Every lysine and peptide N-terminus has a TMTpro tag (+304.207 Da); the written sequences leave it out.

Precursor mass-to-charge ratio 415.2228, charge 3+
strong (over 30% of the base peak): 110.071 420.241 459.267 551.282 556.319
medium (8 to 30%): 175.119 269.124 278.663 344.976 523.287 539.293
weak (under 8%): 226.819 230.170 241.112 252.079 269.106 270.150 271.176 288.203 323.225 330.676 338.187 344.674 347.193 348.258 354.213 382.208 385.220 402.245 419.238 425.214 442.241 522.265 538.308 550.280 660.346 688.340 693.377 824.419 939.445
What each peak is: 175.119 y1 +R, 288.203 y2 +L, 402.245 y3 +N, 459.267 y4 +G, 556.319 y5 +P, 278.663 y5^2, 693.377 y6 +H, 347.193 y6^2, 824.419 y7 +M, 420.241 b1 +D, 551.282 b2 +M, 688.340 b3 +H, 344.674 b3^2, 271.176 y2-17, 385.220 y3-17, 442.241 y4-17, 539.293 y5-17, 270.150 y5-17^2, 523.287 a2, 660.346 a3, 241.112 MH-28 internal, 269.106 MH internal, 269.124 PGN internal, 382.208 PGNL internal, 110.071 Imm-H
Putative peptide: DMHPGNLR
ID confidence: secure
PTMs: only the fixed ones
Formula: C46[13C]7H87N15[15N]2O15S
Calculated mass: 1242.6464 Da
Precursor error: +0.2 ppm
Taxon: Bdellovibrio bacteriovorus
Residues whose order the peaks leave open: none

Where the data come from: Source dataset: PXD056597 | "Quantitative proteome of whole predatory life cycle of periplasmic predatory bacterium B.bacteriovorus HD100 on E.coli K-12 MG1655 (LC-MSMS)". Taxon: Bdellovibrio bacteriovorus HD100. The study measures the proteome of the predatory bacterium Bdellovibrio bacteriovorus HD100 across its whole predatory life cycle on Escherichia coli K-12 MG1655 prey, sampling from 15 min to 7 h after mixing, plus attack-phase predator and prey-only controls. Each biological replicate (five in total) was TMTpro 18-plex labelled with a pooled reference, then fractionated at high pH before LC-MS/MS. Sample conditions: strain: HD100 and K-12 MG1655; material: cell pellet; genotype: wild type; medium: Ca/HEPES buffer. The digest was prepared with trypsin. Measured on Orbitrap Fusion Lumos.